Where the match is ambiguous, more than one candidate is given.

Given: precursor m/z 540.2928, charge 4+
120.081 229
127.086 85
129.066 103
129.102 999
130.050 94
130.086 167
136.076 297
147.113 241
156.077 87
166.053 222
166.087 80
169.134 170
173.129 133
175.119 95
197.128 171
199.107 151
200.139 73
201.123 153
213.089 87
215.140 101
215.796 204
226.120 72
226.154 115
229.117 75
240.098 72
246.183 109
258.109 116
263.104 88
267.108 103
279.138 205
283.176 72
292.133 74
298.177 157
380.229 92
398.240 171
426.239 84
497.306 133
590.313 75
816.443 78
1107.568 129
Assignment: KAPTVQEPVTPGHQVEDVVK, probable
Calculated mass: 2157.1430 Da | Precursor error: -0.4 ppm | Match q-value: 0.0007 | Measured neutral mass: 2157.142 Da
What each peak is: 129.10 = y1-H2O+; 130.09 = y1-NH3+; 147.11 = y1+; 173.13 = y3++; 200.14 = b2+; 246.18 = y2+; 298.18 = PTV internal; 380.23 = b4-H2O+; 398.24 = b4+; 426.24 = b8++; 497.31 = b5+; 816.44 = y7+; 1107.57 = y10+

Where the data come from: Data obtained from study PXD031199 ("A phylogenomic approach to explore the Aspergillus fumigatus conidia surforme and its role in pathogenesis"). The sample: material: conidial surface peptides (trypsin shaving); medium: potato dextrose agar. Protein cleavage by trypsin. Data were collected on Q Exactive HF.